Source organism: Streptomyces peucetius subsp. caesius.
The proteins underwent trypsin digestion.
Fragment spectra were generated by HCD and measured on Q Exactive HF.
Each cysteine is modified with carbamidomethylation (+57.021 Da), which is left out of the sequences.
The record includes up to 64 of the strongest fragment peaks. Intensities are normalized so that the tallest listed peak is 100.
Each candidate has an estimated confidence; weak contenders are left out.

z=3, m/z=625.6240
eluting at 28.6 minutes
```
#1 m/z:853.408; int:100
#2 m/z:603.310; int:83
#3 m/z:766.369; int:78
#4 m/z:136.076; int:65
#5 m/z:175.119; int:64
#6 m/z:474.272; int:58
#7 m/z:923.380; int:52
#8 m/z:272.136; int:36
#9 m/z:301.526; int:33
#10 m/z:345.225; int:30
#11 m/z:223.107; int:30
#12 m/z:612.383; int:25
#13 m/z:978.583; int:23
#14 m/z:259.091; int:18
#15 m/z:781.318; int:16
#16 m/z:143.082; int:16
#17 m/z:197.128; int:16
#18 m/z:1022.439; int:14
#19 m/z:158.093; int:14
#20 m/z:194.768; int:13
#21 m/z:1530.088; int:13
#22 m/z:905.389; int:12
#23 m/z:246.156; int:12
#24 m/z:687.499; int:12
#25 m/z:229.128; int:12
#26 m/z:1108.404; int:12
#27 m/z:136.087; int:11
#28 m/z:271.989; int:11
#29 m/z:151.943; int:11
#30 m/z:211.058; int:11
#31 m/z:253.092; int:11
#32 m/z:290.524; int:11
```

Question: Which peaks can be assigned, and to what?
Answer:
y1 +R 175.12
y2 +A 246.16
y3 +V 345.23
y4 +E 474.27
y5 +E 603.31
y6 +Y 766.37
y7 +S 853.41
b2 +AA 143.08
b9 923.38
b10 +V 1022.44
y1-NH3 158.09
y2-NH3 229.13
b9-H2O 905.39
internal HD 253.09
internal EE 259.09
imm Y 136.08

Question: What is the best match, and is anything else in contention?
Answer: {"AAVGEHDENVSYEEVAR": 0.99}

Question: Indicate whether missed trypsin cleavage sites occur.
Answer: Zero.